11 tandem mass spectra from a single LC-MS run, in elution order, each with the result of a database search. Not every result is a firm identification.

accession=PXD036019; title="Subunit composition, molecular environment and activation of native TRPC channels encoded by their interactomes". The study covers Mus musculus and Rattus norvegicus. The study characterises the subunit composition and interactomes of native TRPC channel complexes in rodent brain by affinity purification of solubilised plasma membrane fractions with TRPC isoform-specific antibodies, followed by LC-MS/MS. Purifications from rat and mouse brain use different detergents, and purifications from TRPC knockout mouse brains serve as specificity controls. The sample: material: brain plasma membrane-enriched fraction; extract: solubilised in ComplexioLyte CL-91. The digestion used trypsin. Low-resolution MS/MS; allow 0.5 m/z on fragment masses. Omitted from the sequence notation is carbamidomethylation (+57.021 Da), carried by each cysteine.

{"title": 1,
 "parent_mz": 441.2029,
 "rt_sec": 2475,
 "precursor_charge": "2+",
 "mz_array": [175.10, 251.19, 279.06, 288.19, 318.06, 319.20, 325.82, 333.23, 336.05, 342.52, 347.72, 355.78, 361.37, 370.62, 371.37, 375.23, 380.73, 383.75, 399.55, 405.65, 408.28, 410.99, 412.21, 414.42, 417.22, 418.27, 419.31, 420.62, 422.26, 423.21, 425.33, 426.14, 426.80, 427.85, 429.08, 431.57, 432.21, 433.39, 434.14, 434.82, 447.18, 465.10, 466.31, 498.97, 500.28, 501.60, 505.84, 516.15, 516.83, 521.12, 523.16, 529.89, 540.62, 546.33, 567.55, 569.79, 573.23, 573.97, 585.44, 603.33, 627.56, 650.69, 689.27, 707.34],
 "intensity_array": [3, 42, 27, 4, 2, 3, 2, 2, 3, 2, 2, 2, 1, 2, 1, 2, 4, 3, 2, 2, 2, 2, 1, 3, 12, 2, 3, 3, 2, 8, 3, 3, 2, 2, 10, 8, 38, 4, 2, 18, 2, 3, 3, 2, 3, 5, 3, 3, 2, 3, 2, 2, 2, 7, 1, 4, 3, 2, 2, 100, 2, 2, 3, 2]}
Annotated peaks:
y1 +R 175.10
y2 +L 288.19
y3 +E 417.22
y4 +E 546.33
y5 +G 603.33
b2 +DY 279.06
b3 +G 336.05
b4 +E 465.10
b4-H2O 447.18
b6-H2O 689.27
a2 251.19
precursor-H2O²⁺ 432.21
y3 isotope 418.27
Candidates, best first:
1. DYGEELR, probability 99%
Monoisotopic mass: 880.3927 Da | Observed mass: 880.391 Da

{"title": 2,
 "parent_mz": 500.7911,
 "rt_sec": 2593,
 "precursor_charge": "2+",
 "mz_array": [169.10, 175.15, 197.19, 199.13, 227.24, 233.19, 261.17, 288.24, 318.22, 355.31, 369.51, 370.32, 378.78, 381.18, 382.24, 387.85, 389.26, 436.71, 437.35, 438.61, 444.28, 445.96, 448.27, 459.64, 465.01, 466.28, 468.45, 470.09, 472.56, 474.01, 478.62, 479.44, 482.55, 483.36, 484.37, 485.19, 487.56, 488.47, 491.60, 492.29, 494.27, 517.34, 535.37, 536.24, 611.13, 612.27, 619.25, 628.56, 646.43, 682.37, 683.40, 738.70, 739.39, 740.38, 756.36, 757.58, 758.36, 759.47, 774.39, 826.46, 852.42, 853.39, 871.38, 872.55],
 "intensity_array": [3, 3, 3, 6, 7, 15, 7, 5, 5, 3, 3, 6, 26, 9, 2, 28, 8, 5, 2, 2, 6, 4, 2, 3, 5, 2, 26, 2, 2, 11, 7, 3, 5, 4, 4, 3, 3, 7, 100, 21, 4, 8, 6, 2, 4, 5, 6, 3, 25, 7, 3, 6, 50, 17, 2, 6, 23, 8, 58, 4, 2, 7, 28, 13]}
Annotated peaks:
y1 +R 175.15
y2 +L 288.24
y3 +T 389.26
y4 +Q 517.34
y5 +E 646.43
y6 +Q 774.39
y6²⁺ 387.85
y7²⁺ +L 444.28
b2 +LL 227.24
b3 +Q 355.31
b5 +EQ 612.27
b7 +TL 826.46
y6-H2O 756.36
y6-H2O²⁺ 378.78
b4-H2O 466.28
a2 199.13
precursor-H2O²⁺ 491.60
Candidates, best first:
1. LLQEQTLR, probability 95%
Monoisotopic mass: 999.5713 Da | Observed mass: 999.568 Da

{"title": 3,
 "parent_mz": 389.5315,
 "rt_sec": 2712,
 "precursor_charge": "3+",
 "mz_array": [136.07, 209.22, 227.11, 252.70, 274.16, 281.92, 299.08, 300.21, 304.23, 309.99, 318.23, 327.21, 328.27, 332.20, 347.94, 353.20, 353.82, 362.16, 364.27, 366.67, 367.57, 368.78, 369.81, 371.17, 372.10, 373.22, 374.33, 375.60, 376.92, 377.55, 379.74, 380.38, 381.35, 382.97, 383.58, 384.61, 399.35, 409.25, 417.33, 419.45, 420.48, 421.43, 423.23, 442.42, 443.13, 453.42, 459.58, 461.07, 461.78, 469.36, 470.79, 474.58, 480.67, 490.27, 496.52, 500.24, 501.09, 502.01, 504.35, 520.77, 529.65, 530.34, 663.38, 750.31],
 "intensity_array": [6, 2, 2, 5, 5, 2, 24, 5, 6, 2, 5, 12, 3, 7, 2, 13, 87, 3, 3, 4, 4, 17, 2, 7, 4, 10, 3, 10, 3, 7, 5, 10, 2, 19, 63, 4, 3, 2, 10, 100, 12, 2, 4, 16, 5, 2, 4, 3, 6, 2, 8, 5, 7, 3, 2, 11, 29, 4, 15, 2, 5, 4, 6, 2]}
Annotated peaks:
y2 +ER 304.23
y3 +L 417.33
y4 +S 504.35
y4²⁺ 252.70
b4 500.24
b5 +Y 663.38
b6 +S 750.31
b6²⁺ 375.60
y6-H2O²⁺ 382.97
precursor-H2O³⁺ 383.58
immonium Y 136.07
Candidates, best first:
1. RLDDYSLER, probability 55%
2. other, probability 45%
Observed mass: 1165.573 Da

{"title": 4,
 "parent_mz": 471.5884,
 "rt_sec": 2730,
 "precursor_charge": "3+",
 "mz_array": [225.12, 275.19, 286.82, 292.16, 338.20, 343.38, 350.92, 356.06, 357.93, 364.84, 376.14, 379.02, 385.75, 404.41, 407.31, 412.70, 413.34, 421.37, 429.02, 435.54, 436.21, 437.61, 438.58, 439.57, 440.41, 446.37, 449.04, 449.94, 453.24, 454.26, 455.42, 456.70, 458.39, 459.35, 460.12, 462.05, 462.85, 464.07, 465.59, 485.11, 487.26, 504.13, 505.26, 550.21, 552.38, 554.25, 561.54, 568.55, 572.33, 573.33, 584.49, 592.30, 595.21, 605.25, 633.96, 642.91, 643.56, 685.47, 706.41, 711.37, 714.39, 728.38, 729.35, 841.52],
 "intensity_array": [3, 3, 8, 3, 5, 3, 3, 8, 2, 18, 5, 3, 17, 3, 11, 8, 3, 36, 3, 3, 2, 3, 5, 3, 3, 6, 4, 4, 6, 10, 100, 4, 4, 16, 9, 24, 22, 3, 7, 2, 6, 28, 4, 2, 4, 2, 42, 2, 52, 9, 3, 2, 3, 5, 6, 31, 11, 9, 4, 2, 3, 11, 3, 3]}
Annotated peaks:
y4 404.41
y6 +PA 572.33
y7 +L 685.47
y9²⁺ +SH 455.42
y11²⁺ +PD 561.54
y12²⁺ +Y 642.91
b2 +KY 292.16
b6 728.38
b6²⁺ 364.84
b7 +L 841.52
b7²⁺ 421.37
b7-NH3²⁺ or b7-H2O²⁺ 412.70
y6 isotope 573.33
b6 isotope 729.35
Candidates, best first:
1. KYPDSHLPALGSK, probability 99%
Monoisotopic mass: 1411.7460 Da | Observed mass: 1411.743 Da

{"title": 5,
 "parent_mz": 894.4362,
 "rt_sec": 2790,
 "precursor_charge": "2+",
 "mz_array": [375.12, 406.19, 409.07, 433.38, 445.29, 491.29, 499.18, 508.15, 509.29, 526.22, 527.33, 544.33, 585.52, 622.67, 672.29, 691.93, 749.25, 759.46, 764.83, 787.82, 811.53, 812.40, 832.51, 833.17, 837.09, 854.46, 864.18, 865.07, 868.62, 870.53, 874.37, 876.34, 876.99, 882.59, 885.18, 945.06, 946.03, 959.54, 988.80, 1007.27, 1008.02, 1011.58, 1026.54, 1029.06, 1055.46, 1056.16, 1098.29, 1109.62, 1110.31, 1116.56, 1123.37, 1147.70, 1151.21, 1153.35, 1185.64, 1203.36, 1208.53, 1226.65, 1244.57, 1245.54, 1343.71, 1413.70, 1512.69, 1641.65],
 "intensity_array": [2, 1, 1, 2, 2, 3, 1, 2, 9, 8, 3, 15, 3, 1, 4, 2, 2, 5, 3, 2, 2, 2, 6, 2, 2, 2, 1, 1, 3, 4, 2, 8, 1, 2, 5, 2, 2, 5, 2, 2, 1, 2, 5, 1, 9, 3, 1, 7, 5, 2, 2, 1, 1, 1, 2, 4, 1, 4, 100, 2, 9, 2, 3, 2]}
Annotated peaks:
y3 +VEK 375.12
y5 +PI 585.52
y7 +SS 759.46
y9 +AE 959.54
y12 +PST 1244.57
y13 +V 1343.71
y15²⁺ +GQ 764.83
b5 445.29
b6 +V 544.33
b13 1203.36
b16 +PIV 1512.69
b17 +E 1641.65
y8-H2O 870.53
y12-H2O 1226.65
b6-H2O 526.22
b9-H2O 811.53
b13-H2O 1185.64
y12 isotope 1245.54
Candidates, best first:
1. DGSGQVPSTAESSPIVEK, probability 99%
Monoisotopic mass: 1786.8585 Da | Observed mass: 1786.858 Da

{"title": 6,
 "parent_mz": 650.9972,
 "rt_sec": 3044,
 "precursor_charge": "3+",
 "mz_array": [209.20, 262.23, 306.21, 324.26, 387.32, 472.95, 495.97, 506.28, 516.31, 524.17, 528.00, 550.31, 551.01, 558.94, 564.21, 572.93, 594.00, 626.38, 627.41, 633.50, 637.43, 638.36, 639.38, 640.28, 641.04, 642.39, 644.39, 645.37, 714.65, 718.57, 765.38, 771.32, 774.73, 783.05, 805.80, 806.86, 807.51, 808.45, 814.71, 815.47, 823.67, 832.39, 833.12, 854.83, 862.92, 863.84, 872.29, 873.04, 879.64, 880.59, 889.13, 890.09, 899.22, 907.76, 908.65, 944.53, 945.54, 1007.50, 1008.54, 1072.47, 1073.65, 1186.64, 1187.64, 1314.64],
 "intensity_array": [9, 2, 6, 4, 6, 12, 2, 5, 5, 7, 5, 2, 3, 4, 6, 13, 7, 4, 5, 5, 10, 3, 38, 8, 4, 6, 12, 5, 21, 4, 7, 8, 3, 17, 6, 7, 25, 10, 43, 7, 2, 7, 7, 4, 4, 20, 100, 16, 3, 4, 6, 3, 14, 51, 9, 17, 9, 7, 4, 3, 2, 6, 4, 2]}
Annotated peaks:
y3 +VIR 387.32
y4 +E 516.31
y5 +Q 644.39
y6 +Y 807.51
y7 +H 944.53
y7²⁺ 472.95
y8 +Q 1072.47
y9 +N 1186.64
y9²⁺ 594.00
y10 +Q 1314.64
y11²⁺ +I 714.65
y12²⁺ +L 771.32
y13²⁺ +S 814.71
y14²⁺ +D 872.29
y15²⁺ +A 907.76
b2 +HA 209.20
b3 +D 324.26
b5 +SL 524.17
b6 +I 637.43
b7 +Q 765.38
b9 +NQ 1007.50
b10²⁺ +H 572.93
b12²⁺ +YQ 718.57
b13²⁺ +E 783.05
b14²⁺ +V 832.39
b15²⁺ +I 889.13
y5-H2O 626.38
y5-NH3 627.41
b3-H2O 306.21
b5-H2O 506.28
b6 isotope 638.36
y5 isotope 645.37
y6 isotope 808.45
y7 isotope 945.54
b9 isotope 1008.54
y8 isotope 1073.65
y9 isotope 1187.64
Candidates, best first:
1. HADSLIQNQHYQEVIR, probability 99%
Monoisotopic mass: 1949.9708 Da | Observed mass: 1949.970 Da

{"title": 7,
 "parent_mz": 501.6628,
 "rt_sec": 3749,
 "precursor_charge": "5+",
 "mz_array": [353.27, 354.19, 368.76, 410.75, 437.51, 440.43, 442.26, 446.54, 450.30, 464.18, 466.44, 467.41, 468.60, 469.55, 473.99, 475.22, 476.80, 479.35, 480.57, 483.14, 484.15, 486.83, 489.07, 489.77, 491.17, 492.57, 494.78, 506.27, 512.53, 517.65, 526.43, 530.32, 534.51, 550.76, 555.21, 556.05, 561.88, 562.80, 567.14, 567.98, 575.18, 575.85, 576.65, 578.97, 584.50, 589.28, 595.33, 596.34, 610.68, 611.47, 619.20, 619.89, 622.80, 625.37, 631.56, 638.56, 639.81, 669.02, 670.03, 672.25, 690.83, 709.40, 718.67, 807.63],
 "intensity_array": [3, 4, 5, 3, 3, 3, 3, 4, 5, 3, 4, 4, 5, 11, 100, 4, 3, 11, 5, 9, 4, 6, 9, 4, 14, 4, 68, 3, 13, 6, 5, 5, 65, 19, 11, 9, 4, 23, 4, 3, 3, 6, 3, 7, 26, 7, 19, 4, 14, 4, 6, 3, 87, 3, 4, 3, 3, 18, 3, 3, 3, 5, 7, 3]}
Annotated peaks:
y4 473.99
y5 +D 589.28
y9²⁺ 555.21
y11²⁺ +VQ 669.02
y12³⁺ +V 479.35
y13³⁺ +V 512.53
y14³⁺ +D 550.76
b5-H2O 595.33
Candidates, best first:
1. QEILENKDVVVQHVHFDGLER, probability 99%
Monoisotopic mass: 2503.2819 Da | Observed mass: 2503.278 Da

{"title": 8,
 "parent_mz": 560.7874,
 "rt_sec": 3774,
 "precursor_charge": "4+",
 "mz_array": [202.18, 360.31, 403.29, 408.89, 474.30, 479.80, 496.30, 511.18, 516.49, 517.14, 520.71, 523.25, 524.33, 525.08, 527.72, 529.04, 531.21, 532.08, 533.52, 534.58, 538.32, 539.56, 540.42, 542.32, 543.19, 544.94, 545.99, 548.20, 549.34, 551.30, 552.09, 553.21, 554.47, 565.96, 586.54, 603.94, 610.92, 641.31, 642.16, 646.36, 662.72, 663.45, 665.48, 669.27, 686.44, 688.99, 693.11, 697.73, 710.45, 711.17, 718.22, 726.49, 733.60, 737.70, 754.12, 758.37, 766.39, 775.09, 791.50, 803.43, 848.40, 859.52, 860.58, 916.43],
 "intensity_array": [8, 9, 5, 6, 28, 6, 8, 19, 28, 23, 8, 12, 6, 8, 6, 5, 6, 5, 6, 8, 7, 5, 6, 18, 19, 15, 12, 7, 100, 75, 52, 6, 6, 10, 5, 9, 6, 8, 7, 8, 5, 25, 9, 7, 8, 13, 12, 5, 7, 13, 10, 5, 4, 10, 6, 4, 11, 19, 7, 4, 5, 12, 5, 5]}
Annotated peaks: no ion series assigned
Candidates, best first: no peptide assigned
Observed mass: 2239.120 Da

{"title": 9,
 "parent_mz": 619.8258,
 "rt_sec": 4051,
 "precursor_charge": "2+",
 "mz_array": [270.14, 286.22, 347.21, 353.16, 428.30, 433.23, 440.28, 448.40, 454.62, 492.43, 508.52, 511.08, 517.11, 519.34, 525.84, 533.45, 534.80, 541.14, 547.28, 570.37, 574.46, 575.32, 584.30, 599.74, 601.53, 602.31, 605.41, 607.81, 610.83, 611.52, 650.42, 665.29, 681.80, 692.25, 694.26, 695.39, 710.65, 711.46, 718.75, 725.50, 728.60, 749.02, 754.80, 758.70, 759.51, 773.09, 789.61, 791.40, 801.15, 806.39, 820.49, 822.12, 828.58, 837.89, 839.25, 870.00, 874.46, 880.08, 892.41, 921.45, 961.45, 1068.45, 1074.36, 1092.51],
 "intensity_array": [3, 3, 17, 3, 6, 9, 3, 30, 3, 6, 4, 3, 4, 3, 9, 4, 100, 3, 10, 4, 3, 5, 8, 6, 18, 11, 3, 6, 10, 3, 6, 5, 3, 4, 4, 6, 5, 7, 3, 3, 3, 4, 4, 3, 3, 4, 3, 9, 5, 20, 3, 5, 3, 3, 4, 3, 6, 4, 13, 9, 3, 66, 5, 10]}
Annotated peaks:
y3 +SLK 347.21
y4 +T 448.40
y5 +V 547.28
y7 +CV 806.39
y8 +D 921.45
y9 +F 1068.45
y9²⁺ 534.80
y10²⁺ +V 584.30
b4 433.23
b6 +CV 692.25
b7 +V 791.40
b8 +T 892.41
b10 +SL 1092.51
y9-H2O²⁺ 525.84
b8-H2O 874.46
b9-H2O 961.45
precursor-H2O²⁺ 610.83
Candidates, best first:
1. AVFDCVVTSLK, probability 99%
Monoisotopic mass: 1237.6377 Da | Observed mass: 1237.637 Da

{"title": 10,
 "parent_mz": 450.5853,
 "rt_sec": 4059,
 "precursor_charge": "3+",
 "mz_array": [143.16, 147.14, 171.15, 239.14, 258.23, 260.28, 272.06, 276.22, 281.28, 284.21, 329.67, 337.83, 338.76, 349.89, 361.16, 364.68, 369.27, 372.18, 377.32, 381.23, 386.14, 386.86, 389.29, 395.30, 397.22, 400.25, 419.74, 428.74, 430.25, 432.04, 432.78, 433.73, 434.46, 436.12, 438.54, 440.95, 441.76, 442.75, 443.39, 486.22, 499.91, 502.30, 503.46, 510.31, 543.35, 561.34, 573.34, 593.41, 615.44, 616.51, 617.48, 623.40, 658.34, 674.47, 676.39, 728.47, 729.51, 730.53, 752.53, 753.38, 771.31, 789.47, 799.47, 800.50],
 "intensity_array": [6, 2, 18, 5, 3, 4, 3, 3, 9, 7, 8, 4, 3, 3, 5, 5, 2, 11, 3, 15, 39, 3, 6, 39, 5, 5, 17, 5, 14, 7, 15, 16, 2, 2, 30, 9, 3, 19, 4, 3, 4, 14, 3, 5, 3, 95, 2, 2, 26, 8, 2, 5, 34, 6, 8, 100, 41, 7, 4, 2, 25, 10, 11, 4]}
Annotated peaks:
y1 +K 147.14
y2 +I 260.28
y3 +T 361.16
y6 +LIS 674.47
y6²⁺ 337.83
b5 676.39
y4-H2O 430.25
b5-H2O 658.34
b7-H2O²⁺ 442.75
a2 258.23
y5²⁺ or b4²⁺ 281.28
b6-H2O²⁺ or y7-H2O²⁺ 386.14
y7²⁺ or b6²⁺ 395.30
y5 or b4 561.34
y7 or b6 789.47
Candidates, best first:
1. ERFQDLISTIK, probability 99%
Monoisotopic mass: 1348.7351 Da | Observed mass: 1348.734 Da

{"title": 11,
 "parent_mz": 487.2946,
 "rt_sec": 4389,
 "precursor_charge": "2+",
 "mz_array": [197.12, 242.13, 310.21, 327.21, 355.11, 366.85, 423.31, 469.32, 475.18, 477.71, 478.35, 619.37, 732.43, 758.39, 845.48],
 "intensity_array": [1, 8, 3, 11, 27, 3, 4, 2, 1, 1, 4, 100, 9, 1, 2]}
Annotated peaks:
y5 619.37
y5²⁺ 310.21
y6 +L 732.43
y6²⁺ 366.85
y7 +L 845.48
y7²⁺ 423.31
b3 +GAL 242.13
b4 +L 355.11
a4 327.21
precursor-H2O²⁺ 478.35
Candidates, best first:
1. GALLPFSLR, probability 90%
Monoisotopic mass: 972.5757 Da | Observed mass: 972.575 Da